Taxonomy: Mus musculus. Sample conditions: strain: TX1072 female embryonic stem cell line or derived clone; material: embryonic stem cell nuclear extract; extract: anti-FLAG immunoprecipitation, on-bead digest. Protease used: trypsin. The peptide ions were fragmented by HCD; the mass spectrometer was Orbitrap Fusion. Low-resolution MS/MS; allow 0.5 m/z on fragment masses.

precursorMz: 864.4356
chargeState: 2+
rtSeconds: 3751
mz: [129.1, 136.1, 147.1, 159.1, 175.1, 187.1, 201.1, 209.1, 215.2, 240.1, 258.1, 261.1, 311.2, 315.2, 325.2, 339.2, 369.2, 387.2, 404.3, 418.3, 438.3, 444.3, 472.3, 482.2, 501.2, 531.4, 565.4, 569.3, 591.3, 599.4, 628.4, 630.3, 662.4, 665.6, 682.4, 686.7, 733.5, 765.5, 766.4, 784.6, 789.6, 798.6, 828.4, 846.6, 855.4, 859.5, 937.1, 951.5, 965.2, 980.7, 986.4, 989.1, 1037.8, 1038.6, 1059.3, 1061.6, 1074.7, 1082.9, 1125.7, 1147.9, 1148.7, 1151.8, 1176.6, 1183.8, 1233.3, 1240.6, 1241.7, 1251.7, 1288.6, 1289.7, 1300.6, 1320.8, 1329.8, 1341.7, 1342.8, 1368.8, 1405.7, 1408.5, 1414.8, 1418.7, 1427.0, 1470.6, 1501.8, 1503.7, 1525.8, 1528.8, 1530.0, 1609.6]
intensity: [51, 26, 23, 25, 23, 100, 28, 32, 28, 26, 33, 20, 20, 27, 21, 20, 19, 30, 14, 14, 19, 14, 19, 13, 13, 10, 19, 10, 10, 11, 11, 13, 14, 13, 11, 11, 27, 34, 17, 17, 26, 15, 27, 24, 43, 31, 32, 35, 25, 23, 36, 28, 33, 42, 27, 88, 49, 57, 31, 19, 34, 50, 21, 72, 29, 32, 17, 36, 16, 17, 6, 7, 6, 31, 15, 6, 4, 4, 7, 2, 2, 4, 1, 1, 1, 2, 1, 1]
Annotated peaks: [(129.1, "y1-H2O"), (147.1, "y1"), (201.1, "b2"), (240.1, "b3-H2O"), (258.1, "b3"), (369.2, "b4-H2O"), (387.2, "b4"), (418.3, "y4"), (565.4, "y5"), (662.4, "a7 or y13-H2O++"), (765.5, "y7"), (766.4, "y7 isotope"), (846.6, "y8-H2O"), (855.4, "p-H2O++"), (951.5, "y9"), (1038.6, "y10"), (1125.7, "y11"), (1240.6, "y12"), (1241.7, "y12 isotope"), (1341.7, "y13"), (1342.8, "y13 isotope"), (1470.6, "y14")]
Possible peptides:
- LSGETDSSSVSIFTGIK | secure, 99%
PTMs: none; Calculated monoisotopic mass: 1726.8625 Da; Mass error: -3.4 ppm; Bond coverage: 11 of 16; Protein match: Alpha-catulin (Ctnnal1, O88327); Residues: 280-296; Measured neutral mass: 1726.857 Da; Residues whose order the peaks leave open: L1-S2, S9-V10, S11-I12, T14-I16